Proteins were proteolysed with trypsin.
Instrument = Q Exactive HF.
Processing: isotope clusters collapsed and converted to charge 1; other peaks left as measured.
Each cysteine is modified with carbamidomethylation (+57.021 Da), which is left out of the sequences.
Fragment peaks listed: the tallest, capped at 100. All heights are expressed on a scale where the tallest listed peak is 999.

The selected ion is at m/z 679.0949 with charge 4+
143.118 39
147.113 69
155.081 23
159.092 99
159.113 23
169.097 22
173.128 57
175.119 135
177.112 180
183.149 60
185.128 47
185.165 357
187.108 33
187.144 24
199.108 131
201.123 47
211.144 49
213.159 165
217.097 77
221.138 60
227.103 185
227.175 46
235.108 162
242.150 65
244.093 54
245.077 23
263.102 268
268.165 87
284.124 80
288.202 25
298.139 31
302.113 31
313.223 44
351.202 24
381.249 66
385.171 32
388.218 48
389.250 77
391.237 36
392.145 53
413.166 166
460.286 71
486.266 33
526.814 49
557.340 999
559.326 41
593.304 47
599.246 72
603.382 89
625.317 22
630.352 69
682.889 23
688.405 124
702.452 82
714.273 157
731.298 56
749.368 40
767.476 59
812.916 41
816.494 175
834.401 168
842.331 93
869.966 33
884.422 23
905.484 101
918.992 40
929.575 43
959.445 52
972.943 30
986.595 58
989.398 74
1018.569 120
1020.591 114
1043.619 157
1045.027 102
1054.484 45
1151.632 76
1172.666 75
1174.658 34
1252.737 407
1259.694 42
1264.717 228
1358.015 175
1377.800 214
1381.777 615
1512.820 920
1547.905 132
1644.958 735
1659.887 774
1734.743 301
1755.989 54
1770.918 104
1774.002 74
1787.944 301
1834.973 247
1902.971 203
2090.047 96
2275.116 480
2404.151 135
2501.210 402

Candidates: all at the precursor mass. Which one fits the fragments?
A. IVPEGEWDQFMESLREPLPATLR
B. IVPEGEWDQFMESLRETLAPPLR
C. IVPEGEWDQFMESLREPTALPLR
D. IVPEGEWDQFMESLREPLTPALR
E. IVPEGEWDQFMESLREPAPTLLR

Best fit: A
Compare the matched b and y ions: 21 for A, 18 for B, 18 for C, 19 for D and 18 for E.

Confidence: 0.99
Assignments: y5 557.340 | y13 1512.820 | y14 1659.887 | y12 1381.777 | y19 2275.116 | y11 1252.737 | y21 2501.210 | a2 185.165 | y15 1787.944 | y16 1902.971 | int. PE 227.103 | y21 3+ 834.401 | int. PEGE 413.166 | b2 213.159 | int. PEGEWD 714.273 | y20 2404.151 | y1 175.119 | int. PE-CO 199.108 | y15-NH3 1770.918 | y17 2+ 1045.027 | immonium W 159.092 | int. PEG 284.124 | y3 389.250 | int. PEGEW 599.246 | y4 460.286 | int. PL-CO 183.149 | y7 767.476 | int. SL-CO 173.128 | int. DQ 244.093 | int. PL 211.144 | y9 2+ 526.814 | int. SL 201.123 | b9 1054.484 | int. ESLR 486.266 | int. WD 302.113 | y2 288.202 | int. PA 169.097 | b6 625.317